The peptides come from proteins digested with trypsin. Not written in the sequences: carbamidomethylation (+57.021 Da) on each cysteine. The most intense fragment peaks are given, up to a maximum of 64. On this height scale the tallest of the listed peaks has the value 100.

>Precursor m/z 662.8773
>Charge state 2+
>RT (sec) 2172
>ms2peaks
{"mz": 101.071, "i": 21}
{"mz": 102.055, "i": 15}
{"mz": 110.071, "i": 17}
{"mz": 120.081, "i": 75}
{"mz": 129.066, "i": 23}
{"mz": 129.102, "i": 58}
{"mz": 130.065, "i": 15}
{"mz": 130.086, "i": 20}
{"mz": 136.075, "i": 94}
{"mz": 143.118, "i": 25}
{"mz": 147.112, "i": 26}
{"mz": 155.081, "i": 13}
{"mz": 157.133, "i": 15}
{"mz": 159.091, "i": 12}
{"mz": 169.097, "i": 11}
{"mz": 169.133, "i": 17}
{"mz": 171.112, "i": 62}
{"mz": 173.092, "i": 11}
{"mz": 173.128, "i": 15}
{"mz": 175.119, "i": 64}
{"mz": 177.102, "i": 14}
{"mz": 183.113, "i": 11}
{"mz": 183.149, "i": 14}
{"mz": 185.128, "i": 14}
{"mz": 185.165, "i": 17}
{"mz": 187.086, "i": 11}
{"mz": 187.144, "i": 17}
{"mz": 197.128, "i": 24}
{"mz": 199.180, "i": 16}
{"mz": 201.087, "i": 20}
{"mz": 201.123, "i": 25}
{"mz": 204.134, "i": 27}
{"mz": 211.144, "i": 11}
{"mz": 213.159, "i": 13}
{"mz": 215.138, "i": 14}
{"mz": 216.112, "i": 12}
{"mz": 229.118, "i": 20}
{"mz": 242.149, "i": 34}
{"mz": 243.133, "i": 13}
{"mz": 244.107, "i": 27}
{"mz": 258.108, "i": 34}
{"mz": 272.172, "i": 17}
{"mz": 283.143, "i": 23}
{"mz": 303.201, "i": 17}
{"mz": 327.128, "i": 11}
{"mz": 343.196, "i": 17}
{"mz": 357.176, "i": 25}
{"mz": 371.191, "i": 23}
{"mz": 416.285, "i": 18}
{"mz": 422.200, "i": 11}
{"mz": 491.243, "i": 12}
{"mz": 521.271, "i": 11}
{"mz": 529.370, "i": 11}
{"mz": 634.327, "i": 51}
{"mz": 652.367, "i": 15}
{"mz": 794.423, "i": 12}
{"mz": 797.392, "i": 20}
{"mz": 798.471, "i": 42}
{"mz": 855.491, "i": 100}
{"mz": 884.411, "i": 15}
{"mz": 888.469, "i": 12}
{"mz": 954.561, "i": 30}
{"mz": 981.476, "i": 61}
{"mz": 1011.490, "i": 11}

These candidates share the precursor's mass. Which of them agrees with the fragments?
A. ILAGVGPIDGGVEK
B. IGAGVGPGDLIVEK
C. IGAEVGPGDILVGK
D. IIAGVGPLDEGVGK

IGAEVGPGDILVGK, labeled C.

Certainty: very strong, 99%
Peaks accounted for: y9 at 855.491 | b2 at 171.112 | y1-H2O at 129.102 | y8 at 798.471 | internal-GAE at 258.108 | b3 at 242.149 | y10 at 954.561 | y2 at 204.134 | y1 at 147.112 | internal-GAEV at 357.176 | a2 at 143.118 | b4 at 371.191 | y1-NH3 at 130.086 | y4 at 416.285 | a4 at 343.196 | y3 at 303.201 | Imm-E at 102.055 | y5 at 529.370 | internal-GPGD at 327.128